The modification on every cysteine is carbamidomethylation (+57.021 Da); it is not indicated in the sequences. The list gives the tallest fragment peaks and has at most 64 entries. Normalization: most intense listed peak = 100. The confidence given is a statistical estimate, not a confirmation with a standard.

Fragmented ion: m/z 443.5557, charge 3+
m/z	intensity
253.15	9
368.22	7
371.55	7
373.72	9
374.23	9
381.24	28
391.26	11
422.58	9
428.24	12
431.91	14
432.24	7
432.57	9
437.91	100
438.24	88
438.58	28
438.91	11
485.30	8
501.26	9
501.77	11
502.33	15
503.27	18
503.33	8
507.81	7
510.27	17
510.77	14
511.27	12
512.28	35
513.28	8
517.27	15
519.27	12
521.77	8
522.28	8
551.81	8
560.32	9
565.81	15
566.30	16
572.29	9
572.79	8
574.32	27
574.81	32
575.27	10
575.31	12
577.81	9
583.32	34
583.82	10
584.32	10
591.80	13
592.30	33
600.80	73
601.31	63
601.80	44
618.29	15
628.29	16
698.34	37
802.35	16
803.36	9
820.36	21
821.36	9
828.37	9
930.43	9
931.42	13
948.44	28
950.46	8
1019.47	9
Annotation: {"253.15": "y(2)", "381.24": "y(3)", "512.28": "y(4)", "583.32": "y(5)", "698.34": "y(6)", "521.77": "y(9)(2+)", "572.29": "y(10)(2+)", "600.80": "y(11)(2+)", "374.23": "b(4)", "502.33": "b(5)", "373.72": "b(7)(2+)", "948.44": "b(9)", "574.32": "b(11)(2+)", "566.30": "y(5)-NH3", "485.30": "b(5)-NH3", "930.43": "b(9)-H2O", "437.91": "precursor-H2O(3+)", "513.28": "y(4) 13C"}
Likeliest peptide: KGTSKEDAMKAY (very high)
Modified residues: none
Molecular formula: C56H93N15O20S
Precursor error: +0.8 ppm
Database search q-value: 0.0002
Protein's organism: Homo sapiens
Observed mass: 1327.645 Da
Residues whose order the peaks leave open: none

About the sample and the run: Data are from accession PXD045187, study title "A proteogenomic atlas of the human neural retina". Species: Homo sapiens. Retina homogenised, reduced/alkylated, in-solution digestion with trypsin, chymotrypsin or LysC+AspN; Evosep One C18 (30 samples/day), timsTOF Pro 2, positive mode dda-PASEF. Sample conditions: material: neural retina; clinical group: healthy (no visual impairment). The sample was digested using chymotrypsin. These spectra were measured on timsTOF Pro 2. Fragments were measured at unit resolution, so match them within 0.5 m/z.